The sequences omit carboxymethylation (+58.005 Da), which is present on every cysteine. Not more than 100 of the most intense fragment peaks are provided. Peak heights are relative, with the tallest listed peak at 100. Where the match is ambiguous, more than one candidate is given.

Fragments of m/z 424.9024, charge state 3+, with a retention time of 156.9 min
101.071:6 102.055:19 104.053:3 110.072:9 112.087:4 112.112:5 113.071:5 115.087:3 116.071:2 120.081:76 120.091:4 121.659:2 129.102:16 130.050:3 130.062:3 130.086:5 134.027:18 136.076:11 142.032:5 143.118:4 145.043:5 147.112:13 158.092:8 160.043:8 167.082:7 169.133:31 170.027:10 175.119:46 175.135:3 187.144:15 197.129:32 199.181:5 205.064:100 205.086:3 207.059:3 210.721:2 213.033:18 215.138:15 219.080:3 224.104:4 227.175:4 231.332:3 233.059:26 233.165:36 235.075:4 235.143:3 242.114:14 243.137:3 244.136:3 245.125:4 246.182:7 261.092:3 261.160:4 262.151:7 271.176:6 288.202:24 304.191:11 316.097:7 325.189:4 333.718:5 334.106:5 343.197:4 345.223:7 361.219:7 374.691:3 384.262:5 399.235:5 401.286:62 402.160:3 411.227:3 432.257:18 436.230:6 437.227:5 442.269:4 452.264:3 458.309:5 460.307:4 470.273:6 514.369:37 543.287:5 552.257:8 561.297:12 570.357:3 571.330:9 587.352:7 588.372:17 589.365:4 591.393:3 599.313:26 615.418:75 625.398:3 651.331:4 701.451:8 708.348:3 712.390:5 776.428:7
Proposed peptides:
- RLEAELEAVSR, high
Modifications: none; Chemical formula: C53H93N17O19; Theoretical neutral mass: 1271.6834 Da; Backbone bonds with an ion: 8 of 10; Observed mass: 1271.685 Da
Ion assignments: immonium E 102.055; immonium R-NH3 112.087; y(1)-NH3 158.092; y(1) 175.119; y(2)-H2O 244.136; y(2)-NH3 245.125; y(2) 262.151; y(3) 361.219; b(3) 399.235; y(4) 432.257; b(4)-H2O 452.264; b(4) 470.273; y(5)-H2O 543.287; y(5) 561.297; b(5) 599.313; b(6) 712.390
Likely co-fragmented peptide: ACTILLR (2+, m/z 424.24): b(2) 233.059; y(2) 288.202; b(3) 334.106; y(3) 401.286; y(4) 514.369; y(5) 615.418; y(6) 776.428

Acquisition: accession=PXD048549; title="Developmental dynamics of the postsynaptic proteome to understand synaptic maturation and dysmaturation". Species in the dataset: Callithrix jacchus and Mus musculus. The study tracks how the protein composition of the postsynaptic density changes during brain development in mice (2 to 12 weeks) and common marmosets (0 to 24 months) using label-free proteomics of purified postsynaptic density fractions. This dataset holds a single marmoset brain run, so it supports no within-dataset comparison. The sample: health: normal; time: adult; extract: postsynaptic density fraction. Cleaved with trypsin. Which instrument and fragmentation? Q Exactive HF-X and HCD.